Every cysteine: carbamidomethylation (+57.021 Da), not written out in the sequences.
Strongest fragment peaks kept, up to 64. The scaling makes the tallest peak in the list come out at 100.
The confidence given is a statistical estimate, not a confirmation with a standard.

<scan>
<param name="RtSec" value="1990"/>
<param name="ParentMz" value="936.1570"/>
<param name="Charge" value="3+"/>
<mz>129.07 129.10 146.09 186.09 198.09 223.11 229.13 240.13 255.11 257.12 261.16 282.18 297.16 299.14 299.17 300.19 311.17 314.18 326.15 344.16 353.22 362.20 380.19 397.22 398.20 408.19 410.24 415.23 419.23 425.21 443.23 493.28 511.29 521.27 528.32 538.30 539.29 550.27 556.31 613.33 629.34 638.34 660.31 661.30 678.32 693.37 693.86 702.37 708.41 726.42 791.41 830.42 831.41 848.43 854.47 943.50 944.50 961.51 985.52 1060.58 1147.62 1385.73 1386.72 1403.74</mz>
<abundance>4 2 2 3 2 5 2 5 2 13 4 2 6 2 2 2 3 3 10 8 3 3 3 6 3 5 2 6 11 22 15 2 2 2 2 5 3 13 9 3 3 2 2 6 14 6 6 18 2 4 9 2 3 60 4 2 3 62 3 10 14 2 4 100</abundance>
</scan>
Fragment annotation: 1403.74 is b_11, 961.51 is y_9, 848.43 is y_8, 702.37 is b_11²⁺, 678.32 is y_6, 1147.62 is y_11, 550.27 is y_5, 257.12 is int. AGQ, 419.23 is y_4, 1060.58 is y_10, 791.41 is y_7, 344.16 is int. AGQS, 693.86 is b_11-NH3²⁺, 661.30 is y_6-NH3, 693.37 is b_11-H2O²⁺, 129.07 is int. AG, 261.16 is y_2, 1386.72 is b_11-NH3, 362.20 is y_3, 186.09 is int. GQ, 831.41 is y_8-NH3, 944.50 is y_9-NH3, 629.34 is y_12-H2O²⁺, 1385.73 is b_11-H2O, 660.31 is y_6-H2O, 129.10 is y_1-H2O, 638.34 is y_12²⁺, 282.18 is int. SVI-H2O, 943.50 is y_9-H2O, 299.17 is int. GLQ, 300.19 is int. SVI
Proposed peptide: (+43.01)-Q(+0.98)TRRFDEGKLKAGQSVIGLQMGTNK
Assignment confidence: 0.45
Lower-ranked matches: (+43.01)-QTRRFDEGKLKAGQ(+0.98)SVIGLQMGTNK - 0.30; (+43.01)-QTRRFDEGKLKAGQSVIGLQMGTNK with an M+1 precursor - 0.25
Organism: Homo sapiens

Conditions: The sample under study is from Homo sapiens. The digestion used trypsin. The technique used to fragment the peptides was HCD.